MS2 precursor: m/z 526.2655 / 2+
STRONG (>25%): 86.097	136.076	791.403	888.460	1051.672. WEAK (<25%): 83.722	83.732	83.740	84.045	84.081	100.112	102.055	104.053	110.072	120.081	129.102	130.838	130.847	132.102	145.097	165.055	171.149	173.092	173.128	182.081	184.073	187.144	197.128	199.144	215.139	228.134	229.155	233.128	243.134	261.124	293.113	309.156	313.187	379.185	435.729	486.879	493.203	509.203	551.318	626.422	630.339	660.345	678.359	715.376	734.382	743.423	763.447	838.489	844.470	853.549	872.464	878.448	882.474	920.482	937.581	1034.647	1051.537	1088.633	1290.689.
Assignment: YPGSDRIML (0.95)
Chemical formula: C46H74N12O14S
Calculated monoisotopic mass: 1050.5168 Da
Error: -0.4 ppm
Bond coverage: 4 of 8
Protein match: WD repeat- and FYVE domain-containing protein 4 (WDFY4, Q6ZS81)
Protein positions: 2531-2539
Species: Homo sapiens
Neutral mass: 1050.516 Da
Peak annotations: imm L/I = 86.097, imm M = 104.053, y1 = 132.102, imm Y = 136.076, a2 = 233.128, b2 = 261.124, y8-H2O++ = 435.729, y6 = 734.382, y7 = 791.403, y8 = 888.460

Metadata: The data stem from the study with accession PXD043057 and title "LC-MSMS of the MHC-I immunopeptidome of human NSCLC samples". The sample comes from Homo sapiens. Sample details: material: lung tumor tissue; clinical group: non-small cell lung carcinoma; extract: MHC class I immunoprecipitation (W6/32), eluted peptides. The peptides were not produced by a protease digestion step. Which instrument? orbitrap.